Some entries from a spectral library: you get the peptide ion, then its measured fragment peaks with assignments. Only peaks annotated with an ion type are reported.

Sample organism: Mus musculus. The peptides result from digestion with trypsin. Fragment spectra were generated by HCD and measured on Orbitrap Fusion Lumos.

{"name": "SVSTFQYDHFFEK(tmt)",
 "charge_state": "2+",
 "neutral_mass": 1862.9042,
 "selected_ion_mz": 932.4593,
 "peaks": [[120.0807,386,"Imm-F"],[136.0756,221,"Imm-Y"],[159.1126,449,"a2"],[171.0762,143,"int ST-H2O"],[187.1075,430,"b2"],[189.0867,100,"int ST"],[230.1700,800,"tag ion"],[253.0930,131,"int DH"],[256.1292,210,"b3-H2O"],[276.1342,231,"int FQ"],[285.1346,124,"int HF"],[357.1767,229,"b4-H2O"],[376.2758,733,"y1"],[416.1570,129,"int YDH"],[505.3186,491,"y2"],[652.3868,907,"y3"],[799.4553,999,"y4"],[936.5137,605,"y5"],[1051.5422,331,"y6"],[1214.6033,361,"y7"],[1325.6346,147,"y8-NH3"],[1489.7360,102,"y9"]]}
P(correct): 99%

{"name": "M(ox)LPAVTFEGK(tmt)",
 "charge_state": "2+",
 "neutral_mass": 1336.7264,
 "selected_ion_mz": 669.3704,
 "peaks": [[120.0807,39,"Imm-F"],[141.1022,204,"int PA-CO"],[169.0972,510,"int PA"],[197.1286,22,"b2-CH4SO"],[201.1235,31,"int VT"],[221.1285,45,"int TF-CO"],[230.1702,194,"tag ion"],[233.1318,650,"a2"],[249.1232,35,"int TF"],[261.1269,117,"b2"],[268.1657,213,"int PAV"],[282.1813,21,"int LPA"],[294.1815,43,"b3-CH4SO"],[358.1798,70,"b3"],[369.2135,62,"int PAVT"],[376.2759,141,"y1"],[401.2207,23,"a4"],[429.2168,49,"b4"],[433.2975,570,"y2"],[516.2821,20,"int PAVTF"],[544.3297,57,"y3-H2O"],[562.3400,449,"y3"],[709.4084,551,"y4"],[792.4452,56,"y5-H2O"],[810.4557,999,"y5"],[891.5139,28,"y6-H2O"],[909.5239,290,"y6"],[980.5610,176,"y7"],[1059.6033,36,"y8-H2O"],[1077.6139,450,"y8"]]}
P(correct): 99%

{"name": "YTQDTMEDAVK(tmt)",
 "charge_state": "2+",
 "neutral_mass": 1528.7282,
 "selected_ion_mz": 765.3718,
 "peaks": [[136.0756,428,"Imm-Y"],[212.1029,43,"int TQ-H2O"],[217.0818,64,"int DT"],[230.1134,120,"int TQ"],[230.1700,270,"tag ion"],[233.0953,52,"int TM"],[237.1232,226,"a2"],[244.0927,168,"int QD"],[247.1075,126,"b2-H2O"],[261.0904,42,"int ME"],[265.1183,109,"b2"],[327.1300,166,"int TQD-H2O"],[345.1405,240,"int TQD"],[375.1664,102,"b3-H2O"],[376.1173,45,"int MED"],[376.2758,999,"y1"],[475.3442,521,"y2"],[508.2039,49,"b4"],[546.3815,914,"y3"],[661.4083,684,"y4"],[772.4401,170,"y5-H2O"],[790.4504,728,"y5"],[921.4907,516,"y6"],[1022.5384,352,"y7"],[1119.5537,86,"y8-H2O"],[1137.5648,341,"y8"],[1248.5983,50,"y9-NH3"]]}
P(correct): 99%